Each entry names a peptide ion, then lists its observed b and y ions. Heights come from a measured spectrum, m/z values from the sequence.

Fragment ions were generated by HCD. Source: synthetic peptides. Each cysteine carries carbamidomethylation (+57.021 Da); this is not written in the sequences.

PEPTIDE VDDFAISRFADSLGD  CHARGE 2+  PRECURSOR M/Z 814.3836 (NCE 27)
134.045; 140 (y1),
191.066; 320 (y2),
215.103; 240 (b2),
304.150; 270 (y3),
330.130; 670 (b3),
391.182; 110 (y4),
452.730; 40 (b8^2+),
477.198; 130 (b4),
506.209; 110 (y5),
548.235; 380 (b5),
561.783; 60 (b10^2+),
619.296; 200 (b11^2+),
661.319; 160 (b6),
662.812; 370 (b12^2+),
719.354; 60 (b13^2+),
724.315; 50 (y7),
747.865; 80 (b14^2+),
748.351; 60 (b7),
880.416; 170 (y8),
904.452; 280 (b8),
967.448; 1000 (y9),
1051.521; 180 (b9),
1080.532; 640 (y10),
1122.558; 460 (b10),
1151.569; 460 (y11),
1237.585; 410 (b11),
1298.638; 130 (y12),
1324.617; 610 (b12),
1413.664; 130 (y13),
1437.701; 150 (b13),
1528.691; 70 (y14)

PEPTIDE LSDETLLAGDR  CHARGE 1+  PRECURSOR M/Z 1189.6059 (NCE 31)
175.119; 1000 (y1),
290.146; 210 (y2),
347.167; 100 (y3),
418.204; 140 (y4),
531.289; 60 (y5),
546.241; 110 (b5),
644.373; 90 (y6),
659.325; 260 (b6),
745.420; 340 (y7),
874.463; 880 (y8),
989.490; 90 (y9)

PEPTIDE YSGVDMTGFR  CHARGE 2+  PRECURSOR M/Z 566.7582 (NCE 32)
175.119; 420 (y1),
251.103; 290 (b2),
306.152; 20 (y5^2+),
308.124; 160 (b3),
322.187; 40 (y2),
379.209; 320 (y3),
407.193; 30 (b4),
480.257; 310 (y4),
522.219; 20 (b5),
611.297; 700 (y5),
726.324; 1000 (y6),
825.392; 160 (y7),
882.414; 920 (y8),
969.446; 760 (y9)

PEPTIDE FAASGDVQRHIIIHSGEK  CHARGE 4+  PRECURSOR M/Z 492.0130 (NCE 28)
147.113; 50 (y1),
219.113; 300 (b2),
279.138; 20 (y5^2+),
290.150; 30 (b3),
333.177; 20 (y3),
335.680; 10 (y6^2+),
392.222; 10 (y7^2+),
420.209; 70 (y4),
448.764; 30 (y8^2+),
472.941; 40 (y12^3+),
530.290; 90 (y14^3+),
535.262; 40 (b10^2+),
557.268; 110 (y5),
559.301; 410 (y15^3+),
563.966; 10 (b16^3+),
582.980; 1000 (y16^3+),
595.344; 30 (y10^2+),
606.659; 430 (y17^3+),
606.980; 360 (b17^3+),
659.373; 60 (y11^2+),
670.352; 130 (y6),
708.907; 60 (y12^2+),
766.421; 70 (y13^2+),
783.436; 170 (y7),
794.931; 210 (y14^2+),
838.447; 310 (y15^2+),
873.966; 30 (y16^2+),
896.520; 30 (y8)

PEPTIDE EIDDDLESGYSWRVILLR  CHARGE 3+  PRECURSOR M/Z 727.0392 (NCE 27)
175.119; 40 (y1),
243.134; 110 (b2),
288.203; 10 (y2),
358.161; 20 (b3),
473.188; 20 (b4),
521.830; 120 (y8^2+),
588.215; 40 (b5),
603.361; 40 (y9^2+),
613.440; 10 (y5),
631.872; 250 (y10^2+),
675.388; 630 (y11^2+),
739.909; 790 (y12^2+),
796.451; 380 (y13^2+),
853.965; 280 (y14^2+),
911.478; 290 (y15^2+),
968.992; 1000 (y16^2+)

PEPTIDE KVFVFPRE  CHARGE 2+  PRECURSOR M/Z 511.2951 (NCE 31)
228.171; 110 (b2),
375.239; 30 (b3),
401.214; 80 (y3),
474.307; 30 (b4),
548.283; 220 (y4),
647.351; 230 (y5),
794.420; 1000 (y6),
893.488; 360 (y7)

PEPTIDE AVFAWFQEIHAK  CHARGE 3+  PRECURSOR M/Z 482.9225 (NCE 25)
147.113; 30 (y1),
171.113; 320 (b2),
218.150; 70 (y2),
318.181; 60 (b3),
355.209; 110 (y3),
389.218; 20 (b4),
436.735; 90 (y7^2+),
468.293; 70 (y4),
529.775; 550 (y8^2+),
565.293; 360 (y9^2+),
597.336; 150 (y5),
638.827; 1000 (y10^2+),
688.362; 40 (y11^2+),
725.394; 250 (y6),
872.462; 360 (y7),
1058.542; 170 (y8),
1129.579; 30 (y9)

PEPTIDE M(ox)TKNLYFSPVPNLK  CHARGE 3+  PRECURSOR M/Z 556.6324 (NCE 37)
147.113; 60 (y1),
249.090; 30 (b2),
260.197; 90 (y2),
334.211; 60 (y6^2+),
374.240; 60 (y3),
377.185; 20 (b3),
451.261; 10 (y8^2+),
471.293; 1000 (y4),
491.228; 60 (b4),
570.361; 80 (y5),
604.312; 160 (b5),
667.414; 190 (y6),
754.446; 90 (y7),
767.376; 80 (b6),
901.514; 50 (y8),
914.444; 10 (b7)

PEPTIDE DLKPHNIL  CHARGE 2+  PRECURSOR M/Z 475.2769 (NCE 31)
132.102; 60 (y1),
229.118; 80 (b2),
245.186; 60 (y2),
296.166; 210 (b5^2+),
353.188; 1000 (b6^2+),
357.213; 20 (b3),
361.221; 60 (y6^2+),
409.730; 100 (b7^2+),
417.763; 50 (y7^2+),
496.288; 110 (y4),
591.325; 310 (b5),
593.341; 230 (y5),
705.368; 180 (b6),
721.436; 150 (y6),
818.452; 30 (b7)

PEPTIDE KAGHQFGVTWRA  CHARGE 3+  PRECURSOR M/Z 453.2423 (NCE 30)
197.614; 110 (b4^2+),
200.139; 20 (b2),
246.156; 50 (y2),
261.643; 250 (b5^2+),
267.145; 80 (y4^2+),
316.679; 20 (y5^2+),
335.177; 130 (b6^2+),
363.688; 210 (b7^2+),
394.220; 380 (b4),
413.222; 80 (b8^2+),
418.724; 20 (y7^2+),
432.235; 270 (y3),
463.746; 20 (b9^2+),
482.754; 20 (y8^2+),
522.278; 150 (b5),
533.283; 970 (y4),
551.283; 120 (y9^2+),
579.794; 120 (y10^2+),
615.312; 380 (y11^2+),
632.352; 250 (y5),
669.347; 30 (b6),
689.373; 1000 (y6),
726.368; 100 (b7),
825.437; 20 (b8),
836.441; 440 (y7),
964.500; 110 (y8)

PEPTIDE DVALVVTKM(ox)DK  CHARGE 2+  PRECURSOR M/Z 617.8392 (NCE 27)
147.113; 50 (y1),
215.103; 450 (b2),
262.140; 50 (y2),
286.140; 1000 (b3),
369.197; 20 (y6^2+),
399.224; 630 (b4),
409.175; 80 (y3),
418.731; 120 (y7^2+),
475.273; 400 (y8^2+),
498.292; 300 (b5),
510.792; 800 (y9^2+),
537.270; 110 (y4),
560.326; 120 (y10^2+),
597.361; 50 (b6),
638.318; 370 (y5),
698.408; 20 (b7),
737.386; 910 (y6),
836.455; 900 (y7),
949.539; 270 (y8),
973.539; 20 (b9),
1020.576; 320 (y9),
1088.566; 50 (b10)